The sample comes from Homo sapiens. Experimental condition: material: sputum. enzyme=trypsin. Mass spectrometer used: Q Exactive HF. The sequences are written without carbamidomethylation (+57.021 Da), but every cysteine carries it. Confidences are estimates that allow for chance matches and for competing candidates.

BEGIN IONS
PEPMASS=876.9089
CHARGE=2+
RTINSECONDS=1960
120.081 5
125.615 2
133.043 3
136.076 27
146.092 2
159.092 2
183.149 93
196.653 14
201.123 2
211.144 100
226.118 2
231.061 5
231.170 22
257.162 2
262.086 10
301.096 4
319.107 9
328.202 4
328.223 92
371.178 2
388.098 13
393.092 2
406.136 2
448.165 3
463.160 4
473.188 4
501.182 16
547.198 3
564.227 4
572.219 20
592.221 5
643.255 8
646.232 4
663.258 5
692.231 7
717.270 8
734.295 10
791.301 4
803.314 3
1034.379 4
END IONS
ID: NM[+15.9949]CGLAACASYPIPLV (strong)
Molecular formula: C75H121N19O23S3 | Calculated mass: 1751.8045 Da | Precursor mass error: -0.7 ppm | Matched intensity: 39% | Cleavages seen: 6 of 15 | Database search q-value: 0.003
Peak identities:
ion	m/z
y2	231.170
y3	328.223
b2	262.086
b5	592.221
b6	663.258
b7	734.295
b6-NH3	646.232
b7-NH3	717.270
b10-H2O	1034.379
a5	564.227
internal CAS-H2O	301.096
internal CAS	319.107
immonium C(cam)	133.043
immonium Y	136.076